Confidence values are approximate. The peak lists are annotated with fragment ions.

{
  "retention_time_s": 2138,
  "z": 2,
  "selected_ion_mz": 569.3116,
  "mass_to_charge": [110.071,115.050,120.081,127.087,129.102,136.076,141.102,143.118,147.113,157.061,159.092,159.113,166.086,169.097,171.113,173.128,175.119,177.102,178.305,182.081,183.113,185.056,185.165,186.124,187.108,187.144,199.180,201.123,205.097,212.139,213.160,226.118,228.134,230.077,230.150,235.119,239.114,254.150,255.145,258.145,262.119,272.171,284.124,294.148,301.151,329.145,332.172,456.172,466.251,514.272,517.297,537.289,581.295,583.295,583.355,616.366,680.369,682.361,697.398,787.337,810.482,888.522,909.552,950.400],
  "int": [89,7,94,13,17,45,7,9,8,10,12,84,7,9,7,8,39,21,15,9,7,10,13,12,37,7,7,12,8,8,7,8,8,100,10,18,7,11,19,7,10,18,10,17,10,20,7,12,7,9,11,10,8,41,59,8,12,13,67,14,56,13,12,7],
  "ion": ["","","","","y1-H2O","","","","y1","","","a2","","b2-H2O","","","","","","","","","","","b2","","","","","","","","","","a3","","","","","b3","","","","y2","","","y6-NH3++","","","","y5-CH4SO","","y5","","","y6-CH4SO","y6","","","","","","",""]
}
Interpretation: SVASLVSSIM[+15.9949]K, probability 0.70
Precursor neutral mass: 1136.609 Da

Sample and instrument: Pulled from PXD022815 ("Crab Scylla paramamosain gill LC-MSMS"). organism=Scylla paramamosain. Protease for the digest: trypsin. Fragmentation: HCD; instrument: Orbitrap Fusion Lumos.